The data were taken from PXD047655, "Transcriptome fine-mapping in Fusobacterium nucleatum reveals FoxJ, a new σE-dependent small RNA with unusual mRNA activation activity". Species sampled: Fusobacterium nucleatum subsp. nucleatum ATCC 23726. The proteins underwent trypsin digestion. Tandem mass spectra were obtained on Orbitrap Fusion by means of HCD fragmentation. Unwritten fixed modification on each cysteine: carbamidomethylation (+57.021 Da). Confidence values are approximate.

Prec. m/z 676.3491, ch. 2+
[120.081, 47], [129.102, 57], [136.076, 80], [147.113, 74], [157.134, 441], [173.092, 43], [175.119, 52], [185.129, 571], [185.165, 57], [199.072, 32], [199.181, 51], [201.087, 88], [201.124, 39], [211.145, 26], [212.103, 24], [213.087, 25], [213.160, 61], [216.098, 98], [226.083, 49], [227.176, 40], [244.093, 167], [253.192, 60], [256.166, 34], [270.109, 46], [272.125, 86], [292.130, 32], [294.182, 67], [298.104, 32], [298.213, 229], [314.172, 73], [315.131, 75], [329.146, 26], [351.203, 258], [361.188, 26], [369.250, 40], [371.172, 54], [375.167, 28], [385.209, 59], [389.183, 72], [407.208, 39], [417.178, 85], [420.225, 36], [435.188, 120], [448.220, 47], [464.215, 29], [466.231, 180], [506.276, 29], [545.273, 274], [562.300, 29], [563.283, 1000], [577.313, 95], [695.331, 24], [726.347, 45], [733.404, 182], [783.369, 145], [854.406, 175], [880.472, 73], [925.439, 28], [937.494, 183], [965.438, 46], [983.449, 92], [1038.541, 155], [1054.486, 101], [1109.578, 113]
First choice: ALLAEAGYPN(deam)GFK - 99%
Modified residues: deamidation on N10
Calculated monoisotopic mass: 1350.6820 Da
Precursor mass error: +1.2 ppm
Matched intensity: 66%
Cleavages seen: 11 of 12
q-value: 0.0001
Source protein: ABC transporter, substrate-binding protein, family 5 (oppA3, D5RBV3)
Location: 341-353
Observed mass: 1350.684 Da
Order not shown by the fragments: A1-L2
Assigned peaks: 120.081: imm F, 129.102: y1-H2O+, 136.076: imm Y, 147.113: y1+, 157.134: a2+, 173.092: int. AE-CO, 185.129: b2+, 199.181: int. LL-CO, 201.087: int. AE, 213.087: int. PN(deam), 227.176: int. LL, 270.109: int. PN(deam)G, 272.125: int. AEA, 292.130: int. AGY, 294.182: y2+, 298.213: b3+, 314.172: int. LAE, 329.146: int. AEAG, 351.203: y3+, 369.250: b4+, 385.209: int. LAEA, 389.183: int. AGYP, 417.178: int. PN(deam)GF, 448.220: y4-H2O+, 466.231: y4+, 563.283: y5+, 726.347: y6+, 783.369: y7+, 854.406: y8+, 965.438: y9-H2O+, 983.449: y9+, 1054.486: y10+